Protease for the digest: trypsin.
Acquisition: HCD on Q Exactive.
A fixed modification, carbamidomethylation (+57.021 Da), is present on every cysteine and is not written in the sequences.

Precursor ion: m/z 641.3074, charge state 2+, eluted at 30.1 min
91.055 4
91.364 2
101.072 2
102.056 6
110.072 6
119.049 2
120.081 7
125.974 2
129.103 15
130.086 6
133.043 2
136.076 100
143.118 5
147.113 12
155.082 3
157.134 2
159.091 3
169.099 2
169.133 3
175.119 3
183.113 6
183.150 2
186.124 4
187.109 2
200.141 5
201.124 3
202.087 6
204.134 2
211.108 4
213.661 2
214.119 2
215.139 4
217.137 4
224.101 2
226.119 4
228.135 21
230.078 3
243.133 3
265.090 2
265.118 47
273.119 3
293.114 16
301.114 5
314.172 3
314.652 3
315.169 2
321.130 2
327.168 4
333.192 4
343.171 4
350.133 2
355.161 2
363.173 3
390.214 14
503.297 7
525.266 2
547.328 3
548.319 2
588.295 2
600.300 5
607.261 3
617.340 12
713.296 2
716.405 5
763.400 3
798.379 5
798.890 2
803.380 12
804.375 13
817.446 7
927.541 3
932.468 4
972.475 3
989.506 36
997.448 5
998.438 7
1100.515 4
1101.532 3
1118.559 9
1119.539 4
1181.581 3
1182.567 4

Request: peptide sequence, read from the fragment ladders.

The precursor at m/z 641.3074, charge 2+, has a neutral mass of 1280.600 Da.

y ions, from the C-terminus, starting at water plus a proton (19.018):
y1 147.113: +128.095 = K
y2 333.192: +186.079 = W
y3 390.214: +57.022 = G
y4 503.297: +113.083 = L/I
y5 617.340: +114.043 = N
y6 716.405: +99.065 = V
y7 817.446: +101.041 = T
y9 989.506: +172.060 = a gap that may be D + G (this step gives no order)
y10 1118.559: +129.053 = E
Gap between the last y ion and the whole peptide (MH+): 163.05 = Y

Beginning at a proton (1.007), read the b ions from the N-terminus:
b2 293.114: +292.107 = a gap that may be E + Y (this step gives no order)
b3 350.133: +57.019 = G

b 350.133 plus y 817.446 differs from the neutral mass plus two protons by 115.04 = D

YEGDTVNIGWK matches; calculated mass 1280.604 Da. Telling L from I takes more than these masses.

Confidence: probable
Fragment matches:
imm Y	136.076
a2	265.118
y9	989.506
int(NI)	228.135
b2	293.114
y1-18	129.103
y3	390.214
y5	617.340
y1	147.113
y10	1118.559
y7	817.446
y4	503.297
imm E	102.056
int(TV-18)	183.113
y1-17	130.086
y6	716.405
int(NI-28)	200.141
y2	333.192
int(VN-28)	186.124
int(TV)	201.124
y10-17	1101.532
imm W	159.091
y9-17	972.475
int(VN)	214.119
b3	350.133